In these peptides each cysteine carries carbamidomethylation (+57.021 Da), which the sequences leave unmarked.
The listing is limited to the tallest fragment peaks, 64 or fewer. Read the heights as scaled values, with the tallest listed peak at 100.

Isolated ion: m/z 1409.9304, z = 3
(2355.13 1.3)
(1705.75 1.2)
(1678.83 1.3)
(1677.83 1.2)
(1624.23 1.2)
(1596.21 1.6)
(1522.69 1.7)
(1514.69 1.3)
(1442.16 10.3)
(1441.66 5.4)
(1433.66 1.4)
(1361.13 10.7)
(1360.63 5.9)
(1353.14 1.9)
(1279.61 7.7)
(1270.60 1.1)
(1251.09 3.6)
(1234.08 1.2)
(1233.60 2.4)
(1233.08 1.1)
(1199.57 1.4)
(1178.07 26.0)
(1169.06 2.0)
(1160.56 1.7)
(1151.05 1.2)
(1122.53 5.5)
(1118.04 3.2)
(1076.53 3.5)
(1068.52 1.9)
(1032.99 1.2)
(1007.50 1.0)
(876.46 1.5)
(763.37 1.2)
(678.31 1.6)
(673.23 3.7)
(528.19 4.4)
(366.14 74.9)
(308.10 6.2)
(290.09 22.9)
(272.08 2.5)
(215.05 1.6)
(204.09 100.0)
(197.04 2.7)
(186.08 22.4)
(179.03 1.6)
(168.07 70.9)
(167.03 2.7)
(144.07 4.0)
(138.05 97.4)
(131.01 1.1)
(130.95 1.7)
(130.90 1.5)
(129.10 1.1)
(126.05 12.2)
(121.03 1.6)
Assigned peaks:
| m/z | ion |
|---|---|
| 763.37 | b8 |
| 876.46 | b9 |
| 1007.50 | b10 |
| 1122.53 | b11 |
| 1677.83 | b17 |
| 138.05 | HexNAc fragment oxonium |
| 144.07 | HexNAc fragment oxonium |
| 168.07 | HexNAc-2H2O oxonium |
| 186.08 | HexNAc-H2O oxonium |
| 204.09 | HexNAc oxonium |
| 290.09 | NeuGc-H2O oxonium |
| 308.10 | NeuGc oxonium |
| 366.14 | HexHexNAc oxonium |
| 528.19 | Hex2HexNAc oxonium |
| 1076.53 | Y0++ |
| 1178.07 | Y1++ |
| 1251.09 | Y1+Fuc++ |
| 1279.61 | Y2++ |
| 1360.63 | Y3++ |
| 1441.66 | Y4++ |
| 1522.69 | Y5++ |
| 2355.13 | Y1 |
| 1361.13 | Y3++ iso1 |
| 1442.16 | Y4++ iso1 |
| 1678.83 | b17 iso1 |
Peptide: YKGTAGNALMDGASQLVGEN(+2075.73)R
Conf.: 0.90
Modifications: an N-glycan of composition HexNAc4Hex5Fuc1NeuGc1 on N20; Chemical formula: C168H275N33O90S; Precursor mass error: +0.4 ppm; Cleavages seen: 5 of 20; Stretches of unproven order: Y1-A8, G12-V17, G18-R21

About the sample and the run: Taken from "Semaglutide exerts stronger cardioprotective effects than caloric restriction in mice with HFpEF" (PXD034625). organism=Mus musculus. The sample: material: blood plasma. Protein digestion was performed with trypsin. Acquired with HCD fragmentation.